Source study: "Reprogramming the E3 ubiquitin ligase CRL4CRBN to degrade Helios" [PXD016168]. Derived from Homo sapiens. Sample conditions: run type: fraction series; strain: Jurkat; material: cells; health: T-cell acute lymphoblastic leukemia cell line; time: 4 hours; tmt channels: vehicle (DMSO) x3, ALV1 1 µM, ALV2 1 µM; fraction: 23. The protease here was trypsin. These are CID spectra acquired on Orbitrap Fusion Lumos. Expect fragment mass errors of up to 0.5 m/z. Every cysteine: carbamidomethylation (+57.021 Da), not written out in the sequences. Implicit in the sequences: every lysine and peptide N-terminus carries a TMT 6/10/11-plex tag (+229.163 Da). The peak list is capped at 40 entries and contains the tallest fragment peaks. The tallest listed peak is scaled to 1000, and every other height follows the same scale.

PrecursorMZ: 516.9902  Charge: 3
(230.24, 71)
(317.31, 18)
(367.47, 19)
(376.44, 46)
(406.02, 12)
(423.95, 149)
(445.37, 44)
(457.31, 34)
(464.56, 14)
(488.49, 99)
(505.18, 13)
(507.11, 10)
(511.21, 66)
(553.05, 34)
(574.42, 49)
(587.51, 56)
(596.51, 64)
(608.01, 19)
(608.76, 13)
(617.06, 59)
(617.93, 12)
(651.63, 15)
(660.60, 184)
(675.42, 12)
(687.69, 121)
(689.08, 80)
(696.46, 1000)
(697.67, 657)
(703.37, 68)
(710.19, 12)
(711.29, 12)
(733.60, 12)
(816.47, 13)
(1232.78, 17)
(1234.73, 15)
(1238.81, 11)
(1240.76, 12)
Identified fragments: 376.44 -> y1+, 733.60 -> y2+, 423.95 -> y3++, 488.49 -> y4++, 553.05 -> y5++, 617.06 -> y6++, 317.31 -> b1+, 445.37 -> b2+, 574.42 -> b3+, 703.37 -> b4+, 587.51 -> b6++, 511.21 -> precursor-H2O+++
Match: SQEELKK
Reliability: 85%
Not ruled out: SQEEIKK - 10%
Modifications: only the fixed ones | Chemical formula: C60[13C]12H124N13[15N]3O20 | Explained intensity: 22% | Bond coverage: 6 of 6 | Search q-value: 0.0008 | Measured neutral mass: 1547.949 Da | Peptide ends: one end was not made by the enzyme